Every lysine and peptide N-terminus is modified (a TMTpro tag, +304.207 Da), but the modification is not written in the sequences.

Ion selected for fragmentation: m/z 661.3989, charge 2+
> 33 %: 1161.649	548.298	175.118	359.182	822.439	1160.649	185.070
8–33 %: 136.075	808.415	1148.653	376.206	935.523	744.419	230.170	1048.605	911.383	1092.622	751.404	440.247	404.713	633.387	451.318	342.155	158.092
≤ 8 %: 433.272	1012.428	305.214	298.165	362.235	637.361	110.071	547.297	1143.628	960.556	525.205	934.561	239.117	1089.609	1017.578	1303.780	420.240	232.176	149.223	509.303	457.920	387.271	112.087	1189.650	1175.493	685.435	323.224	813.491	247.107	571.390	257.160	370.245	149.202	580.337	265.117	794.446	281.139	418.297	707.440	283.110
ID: GFQNAILVR
Est. probability: 0.65
Alternatives: GFQNALIVR, probability 0.35
Peak annotations (top candidate):
m/z 175.12: y1+
m/z 387.27: y3+
m/z 571.39: y5+
m/z 685.44: y6+
m/z 813.49: y7+
m/z 960.56: y8+
m/z 362.24: b1+
m/z 509.30: b2+
m/z 637.36: b3+
m/z 751.40: b4+
m/z 822.44: b5+
m/z 935.52: b6+
m/z 1048.61: b7+
m/z 158.09: y1-NH3+
m/z 257.16: y2-NH3+
m/z 370.25: y3-NH3+
m/z 794.45: a5+
m/z 112.09: imm(R-NH3)
m/z 305.21: cleaved tag

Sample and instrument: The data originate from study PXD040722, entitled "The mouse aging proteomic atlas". The sample derives from Mus musculus. Conditions of this sample: strain: C57BL/6J; genotype: wild type; mixed in run: ages 6, 15, 24 and 30 months. Digestion of the proteins employed trypsin. Data acquired on Orbitrap Fusion Lumos.